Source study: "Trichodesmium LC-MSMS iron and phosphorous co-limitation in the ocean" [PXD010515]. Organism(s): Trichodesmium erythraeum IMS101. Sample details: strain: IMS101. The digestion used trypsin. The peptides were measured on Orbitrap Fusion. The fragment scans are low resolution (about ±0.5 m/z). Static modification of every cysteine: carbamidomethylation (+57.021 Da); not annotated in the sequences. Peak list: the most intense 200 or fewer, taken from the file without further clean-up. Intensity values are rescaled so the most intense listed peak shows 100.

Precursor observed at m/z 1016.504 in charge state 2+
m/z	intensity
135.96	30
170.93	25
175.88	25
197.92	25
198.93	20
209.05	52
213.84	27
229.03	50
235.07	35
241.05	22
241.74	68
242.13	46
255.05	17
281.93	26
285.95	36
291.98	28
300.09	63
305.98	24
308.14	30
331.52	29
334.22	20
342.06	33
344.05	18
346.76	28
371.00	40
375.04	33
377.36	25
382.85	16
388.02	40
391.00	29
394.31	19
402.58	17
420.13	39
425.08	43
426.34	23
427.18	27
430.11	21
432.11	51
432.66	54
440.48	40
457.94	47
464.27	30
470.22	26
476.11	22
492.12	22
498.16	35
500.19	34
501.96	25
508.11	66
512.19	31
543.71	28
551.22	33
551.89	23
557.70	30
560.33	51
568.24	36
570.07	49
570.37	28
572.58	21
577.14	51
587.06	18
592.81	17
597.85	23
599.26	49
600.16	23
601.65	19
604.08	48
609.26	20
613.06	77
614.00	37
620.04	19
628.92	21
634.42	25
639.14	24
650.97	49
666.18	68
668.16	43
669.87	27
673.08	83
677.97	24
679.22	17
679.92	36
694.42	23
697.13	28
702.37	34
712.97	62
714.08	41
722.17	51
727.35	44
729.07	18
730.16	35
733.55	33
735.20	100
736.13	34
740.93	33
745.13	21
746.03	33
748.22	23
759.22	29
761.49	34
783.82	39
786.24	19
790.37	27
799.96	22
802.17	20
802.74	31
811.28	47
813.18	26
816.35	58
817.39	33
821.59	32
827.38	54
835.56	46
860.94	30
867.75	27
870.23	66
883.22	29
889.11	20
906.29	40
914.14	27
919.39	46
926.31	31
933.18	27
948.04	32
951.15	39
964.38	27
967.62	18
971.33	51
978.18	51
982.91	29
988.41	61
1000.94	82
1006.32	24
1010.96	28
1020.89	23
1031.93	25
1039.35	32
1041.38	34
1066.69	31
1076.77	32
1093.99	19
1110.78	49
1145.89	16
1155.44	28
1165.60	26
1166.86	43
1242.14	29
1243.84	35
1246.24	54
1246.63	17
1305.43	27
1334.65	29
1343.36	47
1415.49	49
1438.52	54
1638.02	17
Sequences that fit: {"SAIDVLQEVVQDMLNSDR": "90%"}
Elemental formula: C84H142N24O32S; Explained intensity: 8%; Bond coverage: 6 of 17; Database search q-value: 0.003; Taxon: Trichodesmium erythraeum; Neutral mass: 2030.993 Da; Order not shown by the fragments: S1-L6, E8-V10, Q11-D12, L14-N15, S16-R18
Fragment ions: 377.36 is y3, 599.26 is b6, 600.16 is b6 M+1, 604.08 is y5, 727.35 is b7, 735.20 is y6, 736.13 is y6 M+1, 978.18 is y8, 1165.60 is b11-NH3, 1305.43 is y11